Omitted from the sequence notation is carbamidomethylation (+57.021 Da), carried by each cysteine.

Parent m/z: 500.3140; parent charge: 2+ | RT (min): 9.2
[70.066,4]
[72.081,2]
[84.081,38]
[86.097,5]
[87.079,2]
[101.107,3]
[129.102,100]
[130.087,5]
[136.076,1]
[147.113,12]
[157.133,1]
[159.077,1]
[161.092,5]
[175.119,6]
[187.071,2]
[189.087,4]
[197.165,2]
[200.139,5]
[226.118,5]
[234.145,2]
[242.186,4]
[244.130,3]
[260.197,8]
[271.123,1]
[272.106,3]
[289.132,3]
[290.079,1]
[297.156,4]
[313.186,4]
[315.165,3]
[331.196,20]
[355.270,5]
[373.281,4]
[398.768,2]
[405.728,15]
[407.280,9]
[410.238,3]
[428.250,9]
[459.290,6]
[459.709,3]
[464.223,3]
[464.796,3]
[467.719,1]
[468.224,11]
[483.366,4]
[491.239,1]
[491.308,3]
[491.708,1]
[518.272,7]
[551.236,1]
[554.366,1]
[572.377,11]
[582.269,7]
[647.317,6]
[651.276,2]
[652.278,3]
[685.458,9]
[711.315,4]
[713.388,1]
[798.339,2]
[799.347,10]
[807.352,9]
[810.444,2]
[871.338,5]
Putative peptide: ADKIIKPSK
Assignment confidence: 0.99
Other contenders: n/a
Mods: none; Formula: C45H82N12O13; Theoretical neutral mass: 998.6124 Da; Error: +1.0 ppm; Matched intensity: 63%; Cleavages seen: 8 of 8; Precursor neutral mass: 998.613 Da
Fragment assignments: 147.11 is y1 | 234.15 is y2 | 331.20 is y3 | 459.29 is y4 | 572.38 is y5 | 685.46 is y6 | 407.28 is y7++ | 464.80 is y8++ | 187.07 is b2 | 315.17 is b3 | 428.25 is b4 | 129.10 is y1-H2O | 130.09 is y1-NH3 | 313.19 is y3-H2O | 554.37 is y5-H2O | 398.77 is y7-NH3++ | 297.16 is b3-H2O | 410.24 is b4-H2O | 159.08 is a2 | 491.31 is precursor-H2O++ | 355.27 is internal KII | 483.37 is internal KIIK | 70.07 is imm P | 84.08 is imm K-NH3 | 86.10 is imm L/I | 101.11 is imm K

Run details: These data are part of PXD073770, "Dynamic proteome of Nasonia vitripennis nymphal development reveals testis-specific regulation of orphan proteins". Derived from Nasonia vitripennis. The enzyme used for digestion was trypsin. Instrument: Q Exactive HF.